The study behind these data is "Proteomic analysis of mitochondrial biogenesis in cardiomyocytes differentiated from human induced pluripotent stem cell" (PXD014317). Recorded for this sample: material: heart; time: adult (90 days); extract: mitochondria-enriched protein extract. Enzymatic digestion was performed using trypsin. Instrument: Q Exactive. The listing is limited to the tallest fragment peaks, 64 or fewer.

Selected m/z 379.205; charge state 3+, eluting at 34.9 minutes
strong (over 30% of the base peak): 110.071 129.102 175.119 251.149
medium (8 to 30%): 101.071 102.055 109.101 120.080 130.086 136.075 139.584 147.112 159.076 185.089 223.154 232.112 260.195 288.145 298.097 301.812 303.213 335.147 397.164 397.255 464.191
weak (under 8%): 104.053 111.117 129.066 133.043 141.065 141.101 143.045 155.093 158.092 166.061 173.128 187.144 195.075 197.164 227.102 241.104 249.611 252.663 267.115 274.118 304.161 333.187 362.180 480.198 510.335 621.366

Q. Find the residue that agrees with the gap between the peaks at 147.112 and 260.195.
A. Measured gap 113.083 versus residue mass 113.084: a match to leucine or isoleucine (L/I).

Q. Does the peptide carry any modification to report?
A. Affirmative: carbamidomethylation on C2.

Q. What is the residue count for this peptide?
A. Number of residues: 9.

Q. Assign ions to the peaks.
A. 147.11 is y1 +K, 260.20 is y2 +L, 397.26 is y3 +H, 510.34 is y4 +I, 298.10 is b2 +HC(cam), 397.16 is b3 +V, 249.61 is b4^2+ +T, 129.10 is y1-H2O, 130.09 is y1-NH3, 621.37 is y5-NH3, 480.20 is b4-H2O, 101.07 is imm(Q), 110.07 is imm(H), 133.04 is imm(C(cam))

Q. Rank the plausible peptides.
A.
#1 HC(cam)VTQIHLK (prob. 99%)

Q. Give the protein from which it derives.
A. Renalase (Rnls, A7RDN6, Mus musculus), residues 130 to 138.

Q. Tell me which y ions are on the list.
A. y1, y2, y3 and y4.

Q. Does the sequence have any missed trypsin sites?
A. None present.